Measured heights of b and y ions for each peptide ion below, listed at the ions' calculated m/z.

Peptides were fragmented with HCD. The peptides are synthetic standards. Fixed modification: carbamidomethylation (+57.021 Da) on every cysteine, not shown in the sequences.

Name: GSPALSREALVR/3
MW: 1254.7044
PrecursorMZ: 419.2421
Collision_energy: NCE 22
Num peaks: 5
145.061 10 b2
415.746 5 y7²⁺
472.288 18 y8²⁺
507.806 23 y9²⁺
556.333 100 y10²⁺

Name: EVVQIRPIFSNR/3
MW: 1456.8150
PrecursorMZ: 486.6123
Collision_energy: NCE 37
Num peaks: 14
175.119 20 y1
229.118 10 b2
289.162 3 y2
363.219 2 b6²⁺
367.203 5 y6²⁺
376.194 13 y3
445.254 21 y7²⁺
501.796 54 y8²⁺
523.262 18 y4
565.825 95 y9²⁺
615.359 100 y10²⁺
636.346 6 y5
664.893 7 y11²⁺
733.399 59 y6

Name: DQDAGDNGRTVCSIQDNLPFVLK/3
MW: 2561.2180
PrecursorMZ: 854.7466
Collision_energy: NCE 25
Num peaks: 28
147.113 22 y1
244.093 50 b2
260.197 22 y2
359.120 50 b3
430.157 17 b4
537.303 22 y9²⁺
603.386 42 y5
688.778 17 b13²⁺
716.471 8 y6
717.376 14 y12²⁺
809.350 14 b15²⁺
817.435 8 y14²⁺
830.513 19 y7
923.885 8 b17²⁺
945.540 44 y8
980.427 28 b18²⁺
981.017 11 y17²⁺
1038.531 19 y18²⁺
1067.042 75 y19²⁺
1073.599 69 y9
1102.560 25 y20²⁺
1129.487 22 b11
1160.073 100 y21²⁺
1186.683 11 y10
1273.715 14 y11
1376.550 14 b13
1433.746 14 y12
1489.634 19 b14

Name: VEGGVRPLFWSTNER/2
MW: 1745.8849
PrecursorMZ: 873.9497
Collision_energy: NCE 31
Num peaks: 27
175.119 21 y1
229.118 6 b2
286.140 2 b3
304.162 3 y2
343.161 5 b4
418.204 2 y3
442.230 2 b5
519.252 2 y4
575.288 4 y9²⁺
598.331 16 b6
606.284 6 y5
653.339 2 y10²⁺
702.873 1 y11²⁺
731.383 4 y12²⁺
759.894 100 y13²⁺
792.363 9 y6
808.468 3 b8
824.416 3 y14²⁺
939.432 8 y7
955.536 9 b9
1052.516 3 y8
1141.615 9 b10
1149.569 50 y9
1228.647 5 b11
1329.695 4 b12
1443.738 3 b13
1572.781 13 b14

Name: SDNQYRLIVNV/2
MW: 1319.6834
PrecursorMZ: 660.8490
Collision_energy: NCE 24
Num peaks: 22
118.086 2 y1
203.066 3 b2
232.129 63 y2
317.109 2 b3
331.198 25 y3
439.212 12 b7²⁺
444.282 3 y4
445.168 7 b4
495.754 22 b8²⁺
545.288 21 b9²⁺
559.819 2 y9²⁺
602.309 18 b10²⁺
608.231 3 b5
713.467 7 y6
764.332 7 b6
876.530 12 y7
877.416 20 b7
990.500 73 b8
1004.589 4 y8
1089.569 100 b9
1118.632 3 y9
1203.612 8 b10